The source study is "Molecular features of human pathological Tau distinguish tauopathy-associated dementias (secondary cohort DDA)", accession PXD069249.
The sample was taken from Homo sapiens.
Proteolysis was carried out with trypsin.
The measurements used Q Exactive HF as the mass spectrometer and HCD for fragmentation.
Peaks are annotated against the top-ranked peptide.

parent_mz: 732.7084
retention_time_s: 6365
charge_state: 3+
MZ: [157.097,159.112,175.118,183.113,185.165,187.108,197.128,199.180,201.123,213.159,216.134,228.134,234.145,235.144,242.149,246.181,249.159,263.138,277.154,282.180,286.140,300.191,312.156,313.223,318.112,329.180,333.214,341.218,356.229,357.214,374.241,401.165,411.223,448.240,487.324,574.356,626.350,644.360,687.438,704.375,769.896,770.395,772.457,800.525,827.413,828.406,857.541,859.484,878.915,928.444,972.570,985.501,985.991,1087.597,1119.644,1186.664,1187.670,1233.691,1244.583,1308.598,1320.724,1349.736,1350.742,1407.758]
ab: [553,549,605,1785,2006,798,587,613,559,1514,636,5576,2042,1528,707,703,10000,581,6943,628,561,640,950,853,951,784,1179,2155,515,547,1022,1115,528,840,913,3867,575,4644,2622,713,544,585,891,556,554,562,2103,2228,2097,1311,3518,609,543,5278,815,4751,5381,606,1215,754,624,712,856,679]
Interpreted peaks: y2-H2O+ = 216.134, b3+ = 228.134, y2+ = 234.145, PVD internal = 312.156, a4+ = 313.223, VCD internal = 318.112, y3+ = 333.214, b4+ = 341.218, PVDV internal = 411.223, y4+ = 448.240, y6-H2O+ = 626.350, y6+ = 644.360, y13++ = 704.375, y14++ = 769.896, y14++ 13C = 770.395, y7+ = 772.457, y15++ = 827.413, y8+ = 859.484, y16++ = 878.915, y17++ = 928.444, y9+ = 972.570, y10+ = 1119.644, y11+ = 1233.691, y12+ = 1320.724, y13+ = 1407.758
What it could be:
1) GAVLVCDMSSNFLSKPVDVSK | secure, 99%
Elemental formula: C95H158N24O31S2
Mass error: +3.1 ppm
Backbone bonds with an ion: 16 of 20
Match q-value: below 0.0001
Protein: Phosphoserine aminotransferase (PSAT1, Q9Y617)
Residues whose order the peaks leave open: G1-V3, P16-V17, S20-K21